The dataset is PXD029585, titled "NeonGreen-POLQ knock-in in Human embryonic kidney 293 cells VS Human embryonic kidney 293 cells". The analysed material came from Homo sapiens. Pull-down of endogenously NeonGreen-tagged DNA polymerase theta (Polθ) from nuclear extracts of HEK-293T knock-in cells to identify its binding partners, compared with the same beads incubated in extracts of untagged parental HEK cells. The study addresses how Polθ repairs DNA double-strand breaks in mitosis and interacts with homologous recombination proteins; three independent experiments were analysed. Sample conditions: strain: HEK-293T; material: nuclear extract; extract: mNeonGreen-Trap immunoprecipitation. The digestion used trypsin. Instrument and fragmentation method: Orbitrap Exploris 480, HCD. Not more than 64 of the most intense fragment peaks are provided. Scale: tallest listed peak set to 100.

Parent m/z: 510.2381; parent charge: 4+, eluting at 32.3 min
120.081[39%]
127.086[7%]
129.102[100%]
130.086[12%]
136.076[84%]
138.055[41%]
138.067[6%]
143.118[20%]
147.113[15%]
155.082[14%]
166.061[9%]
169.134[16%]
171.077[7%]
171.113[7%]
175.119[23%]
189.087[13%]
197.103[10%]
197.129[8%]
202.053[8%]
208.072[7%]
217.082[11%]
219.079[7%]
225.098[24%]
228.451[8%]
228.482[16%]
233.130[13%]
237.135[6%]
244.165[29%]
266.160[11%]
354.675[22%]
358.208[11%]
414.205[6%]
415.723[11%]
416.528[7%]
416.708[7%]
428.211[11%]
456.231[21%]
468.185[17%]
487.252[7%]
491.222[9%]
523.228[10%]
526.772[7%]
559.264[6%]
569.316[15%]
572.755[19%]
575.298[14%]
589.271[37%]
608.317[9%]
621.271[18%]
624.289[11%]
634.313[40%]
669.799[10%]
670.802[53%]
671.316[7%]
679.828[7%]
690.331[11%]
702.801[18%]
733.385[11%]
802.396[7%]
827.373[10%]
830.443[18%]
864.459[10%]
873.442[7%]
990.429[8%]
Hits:
  AM[Oxidation]ESTESRHYPVFENPK	high
Mods: oxidation on M2
Formula: C88H132N24O30S
Theoretical neutral mass: 2036.9262 Da
Precursor error: -1.4 ppm
Explained intensity: 39%
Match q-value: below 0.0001
Protein match: Double-stranded RNA-specific adenosine deaminase (ADAR, P55265)
Position in protein: 980-996
Species: Homo sapiens
Residues whose order the peaks leave open: A1-M2, E3-S4, T5-H9
Identified fragments: 120.08 -> imm. F; 129.10 -> y1-H2O+; 130.09 -> y1-NH3+; 136.08 -> imm. Y; 147.11 -> y1+; 155.08 -> b2-CH4SO+; 219.08 -> b2+; 244.17 -> y2+; 358.21 -> y3+; 415.72 -> y7++; 487.25 -> y4+; 523.23 -> b9++; 634.31 -> y5+; 733.39 -> y6+; 802.40 -> y13++; 830.44 -> y7+